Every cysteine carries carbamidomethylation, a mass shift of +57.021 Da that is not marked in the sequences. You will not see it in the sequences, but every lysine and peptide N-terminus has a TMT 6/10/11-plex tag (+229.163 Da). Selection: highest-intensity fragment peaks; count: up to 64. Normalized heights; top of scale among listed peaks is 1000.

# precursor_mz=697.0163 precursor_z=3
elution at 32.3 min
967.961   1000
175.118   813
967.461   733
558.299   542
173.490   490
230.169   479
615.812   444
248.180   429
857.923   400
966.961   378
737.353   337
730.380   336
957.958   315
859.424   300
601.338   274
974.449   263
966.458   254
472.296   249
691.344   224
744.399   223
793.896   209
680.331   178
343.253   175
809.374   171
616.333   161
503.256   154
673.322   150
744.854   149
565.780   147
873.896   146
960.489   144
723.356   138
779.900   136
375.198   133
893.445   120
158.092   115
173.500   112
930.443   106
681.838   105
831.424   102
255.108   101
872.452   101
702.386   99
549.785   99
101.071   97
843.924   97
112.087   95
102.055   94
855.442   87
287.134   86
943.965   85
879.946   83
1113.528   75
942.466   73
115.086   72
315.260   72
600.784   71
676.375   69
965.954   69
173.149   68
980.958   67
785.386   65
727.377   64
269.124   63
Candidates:
1) LEEEEDRSQQLQAER (99%)
Chemical formula: C82[13C]4H142N25[15N]O34; Theoretical neutral mass: 2088.0286 Da; Mass error: -0.7 ppm; Intensity explained: 62%; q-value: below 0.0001; Neutral mass: 2088.027 Da; Residues whose order the peaks leave open: none
Peak assignments:
175.12 y1 +R
375.20 y3 +AE
503.26 y4 +Q
744.40 y6 +QL
872.45 y7 +Q
558.30 y9^2 +RS
615.81 y10^2 +D
680.33 y11^2 +E
744.85 y12^2 +E
809.37 y13^2 +E
873.90 y14^2 +E
343.25 b1 +L
472.30 b2 +E
601.34 b3 +E
730.38 b4 +E
859.42 b5 +E
974.45 b6 +D
565.78 b7^2 +R
673.32 b9^2 +SQ
737.35 b10^2 +Q
793.90 b11^2 +L
857.92 b12^2 +Q
893.45 b13^2 +A
957.96 b14^2 +E
158.09 y1-NH3
287.13 y2-NH3
727.38 y6-NH3
942.47 y8-NH3
549.79 y9-NH3^2
1113.53 b7-NH3
600.78 b8-NH3^2
785.39 b11-NH3^2
315.26 a1
702.39 a4
831.42 a5
691.34 precursor-NH3^3
101.07 imm(Q)
102.06 imm(E)
112.09 imm(R-NH3)
230.17 tag ion

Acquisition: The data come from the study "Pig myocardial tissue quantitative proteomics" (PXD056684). The sample originates from Sus scrofa domesticus. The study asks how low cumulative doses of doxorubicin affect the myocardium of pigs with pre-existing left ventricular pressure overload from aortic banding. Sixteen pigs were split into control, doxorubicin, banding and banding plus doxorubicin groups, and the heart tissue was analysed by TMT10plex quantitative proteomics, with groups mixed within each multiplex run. Protein cleavage by trypsin. Measured on Orbitrap Fusion (HCD).